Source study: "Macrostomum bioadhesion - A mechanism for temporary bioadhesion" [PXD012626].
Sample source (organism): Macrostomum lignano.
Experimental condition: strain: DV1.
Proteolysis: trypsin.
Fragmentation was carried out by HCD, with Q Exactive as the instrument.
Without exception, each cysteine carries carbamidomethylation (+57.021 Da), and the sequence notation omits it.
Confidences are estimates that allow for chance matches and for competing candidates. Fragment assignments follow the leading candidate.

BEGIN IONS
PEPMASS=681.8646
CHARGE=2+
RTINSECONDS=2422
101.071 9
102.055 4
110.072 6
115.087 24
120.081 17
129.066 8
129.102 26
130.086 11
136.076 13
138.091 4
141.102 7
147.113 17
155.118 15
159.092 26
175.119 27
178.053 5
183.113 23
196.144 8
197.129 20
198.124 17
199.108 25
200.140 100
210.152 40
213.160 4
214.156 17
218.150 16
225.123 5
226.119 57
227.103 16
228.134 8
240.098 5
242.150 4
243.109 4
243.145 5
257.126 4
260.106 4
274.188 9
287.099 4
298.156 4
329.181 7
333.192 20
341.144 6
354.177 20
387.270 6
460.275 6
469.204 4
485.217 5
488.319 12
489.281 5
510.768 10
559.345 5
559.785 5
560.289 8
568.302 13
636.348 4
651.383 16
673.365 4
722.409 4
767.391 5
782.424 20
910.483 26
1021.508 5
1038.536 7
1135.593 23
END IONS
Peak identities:
  175.119 y1
  274.188 y2
  387.270 y3
  488.319 y4
  651.383 y5
  782.424 y6
  910.483 y7
  1038.536 y8
  1135.593 y9
  568.302 y9²⁺
  228.134 b2
  1021.508 y8-NH3
  510.768 y8-H2O²⁺
  559.785 y9-NH3²⁺
  200.140 a2
  354.177 internal PQQ
  485.217 internal PQQM
  101.071 immonium Q
  136.076 immonium Y
First choice: NLPQQMYTIVR
Match probability: 0.99
Chemical formula: C60H99N17O17S | Calculated monoisotopic mass: 1361.7126 Da | Share of listed intensity explained: 39% | Cleavages seen: 9 of 10 | Precursor neutral mass: 1361.715 Da | Order not fixed by the main ion series: N1-L2